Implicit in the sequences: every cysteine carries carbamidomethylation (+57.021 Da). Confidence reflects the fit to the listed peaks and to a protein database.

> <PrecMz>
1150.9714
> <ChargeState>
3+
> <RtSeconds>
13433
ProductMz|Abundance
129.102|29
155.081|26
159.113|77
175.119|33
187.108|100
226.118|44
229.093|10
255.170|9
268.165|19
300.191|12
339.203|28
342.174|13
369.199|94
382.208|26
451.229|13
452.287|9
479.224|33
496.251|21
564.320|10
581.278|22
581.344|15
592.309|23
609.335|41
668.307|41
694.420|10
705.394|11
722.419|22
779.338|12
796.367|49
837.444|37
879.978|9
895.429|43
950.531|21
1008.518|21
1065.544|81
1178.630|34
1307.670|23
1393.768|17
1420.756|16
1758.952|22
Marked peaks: 155.081 = int PG, 159.113 = a2, 175.119 = y1, 187.108 = b2, 226.118 = int PQ, 229.093 = int NN, 268.165 = int IPG, 300.191 = b3, 339.203 = int PQL, 369.199 = y3, 382.208 = int PGLN, 452.287 = int PQLL, 496.251 = y9-NH3++, 581.278 = y5, 609.335 = int PGLNNI, 668.307 = y6, 779.338 = y7-NH3, 796.367 = y7, 879.978 = y16++, 895.429 = y8, 950.531 = b18-H2O++, 1008.518 = y9, 1065.544 = y10, 1178.630 = y11, 1307.670 = y12, 1420.756 = y13, 1758.952 = y16
Peptide call: SVIPGLNNIIDIKVTDPQLLELGLVQSPDGHR [90%]
Source protein: BPI fold-containing family A member 1 (BPIFA1, Q9NP55) | Protein positions: 97-128 | Organism: Homo sapiens | Neutral mass: 3449.892 Da

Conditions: Sample organism: Homo sapiens. Recorded for this sample: material: peripheral blood mononuclear cells; treatment: inflammatory stimulation plus dexamethasone; extract: cytoplasmic proteins. Fragmentation used: HCD.